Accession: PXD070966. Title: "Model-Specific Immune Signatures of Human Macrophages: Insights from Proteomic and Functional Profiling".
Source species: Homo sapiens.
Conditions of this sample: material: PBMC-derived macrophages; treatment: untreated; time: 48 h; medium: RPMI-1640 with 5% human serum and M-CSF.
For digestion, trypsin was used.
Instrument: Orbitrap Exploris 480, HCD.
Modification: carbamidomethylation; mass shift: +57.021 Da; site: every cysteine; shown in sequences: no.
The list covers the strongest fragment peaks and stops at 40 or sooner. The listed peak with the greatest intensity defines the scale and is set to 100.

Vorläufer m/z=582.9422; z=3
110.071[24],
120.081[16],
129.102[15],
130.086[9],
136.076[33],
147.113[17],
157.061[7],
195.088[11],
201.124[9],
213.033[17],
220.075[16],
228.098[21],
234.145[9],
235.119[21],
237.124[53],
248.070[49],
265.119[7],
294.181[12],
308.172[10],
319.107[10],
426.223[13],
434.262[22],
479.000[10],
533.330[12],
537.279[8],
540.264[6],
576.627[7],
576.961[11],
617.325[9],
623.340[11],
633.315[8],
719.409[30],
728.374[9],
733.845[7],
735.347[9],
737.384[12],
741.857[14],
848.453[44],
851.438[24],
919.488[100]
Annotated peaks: y1 +K 147.11, y2 +F 294.18, y5 +SEL 623.34, y6 +N 737.38, y12++ 741.86, b2 +TY 265.12, b6 735.35, y1-H2O 129.10, y1-NH3 130.09, a2 237.12, internal GHL 308.17, imm(H) 110.07, imm(F) 120.08, imm(Y) 136.08
Interpretation: TYGHLYM(ox)QNSELFK
Confidence: 90%
Mods: oxidation on M7; Molecular formula: C79H115N19O24S; Theoretical neutral mass: 1745.8083 Da; Explained intensity: 33%; Bond coverage: 6 of 13; Protein match: Glypican-4 (GPC4, O75487); Neutral mass: 1745.805 Da
Likely interfering peptide: SCAEWVSLSK, charge 2, m/z 583.78; its peaks: y2 234.15, b2 248.07, b3 319.11, y4 434.26, y5 533.33, y6 719.41, y7 848.45, y8 919.49